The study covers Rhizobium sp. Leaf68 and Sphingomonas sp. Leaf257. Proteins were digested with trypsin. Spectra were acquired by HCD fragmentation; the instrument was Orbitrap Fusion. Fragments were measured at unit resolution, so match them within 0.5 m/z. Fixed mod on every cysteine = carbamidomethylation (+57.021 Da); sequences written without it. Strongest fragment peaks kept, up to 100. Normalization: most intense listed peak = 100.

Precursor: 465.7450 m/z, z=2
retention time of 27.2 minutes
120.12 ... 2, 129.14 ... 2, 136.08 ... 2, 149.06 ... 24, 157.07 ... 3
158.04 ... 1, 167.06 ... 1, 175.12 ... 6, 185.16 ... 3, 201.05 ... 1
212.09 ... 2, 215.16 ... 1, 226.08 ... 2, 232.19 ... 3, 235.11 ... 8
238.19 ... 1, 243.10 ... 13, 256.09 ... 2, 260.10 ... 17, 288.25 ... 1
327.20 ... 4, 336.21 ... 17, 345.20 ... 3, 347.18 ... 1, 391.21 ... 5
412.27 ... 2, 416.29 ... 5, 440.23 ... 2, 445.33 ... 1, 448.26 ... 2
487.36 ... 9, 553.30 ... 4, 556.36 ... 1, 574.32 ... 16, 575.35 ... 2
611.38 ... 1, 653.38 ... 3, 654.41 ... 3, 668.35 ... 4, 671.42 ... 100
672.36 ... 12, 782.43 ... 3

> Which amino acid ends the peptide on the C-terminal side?
R, that is, arginine.

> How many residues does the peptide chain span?
9 residues in total.

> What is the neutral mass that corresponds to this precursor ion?
It comes to 929.475 Da, via (m/z − 1.00728) × 2.

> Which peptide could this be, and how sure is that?
1. MQPSAALGR [confident]

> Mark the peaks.
m/z 157.07: y1-H2O
m/z 175.12: y1
m/z 243.10: b2-NH3
m/z 260.10: b2
m/z 336.21: y7 2+
m/z 345.20: y3
m/z 391.21: y8-H2O 2+
m/z 416.29: y4
m/z 487.36: y5
m/z 574.32: y6
m/z 575.35: y6 13C
m/z 653.38: y7-H2O
m/z 654.41: y7-NH3
m/z 671.42: y7
m/z 672.36: y7 13C
m/z 782.43: y8-NH3

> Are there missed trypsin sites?
Zero missed sites.

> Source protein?
Aminotransferase (HKX05_10840, A0A7Y7QUN6, Sphingomonas sanguinis), residues 1 to 9; number of other genes with the same peptide: 4.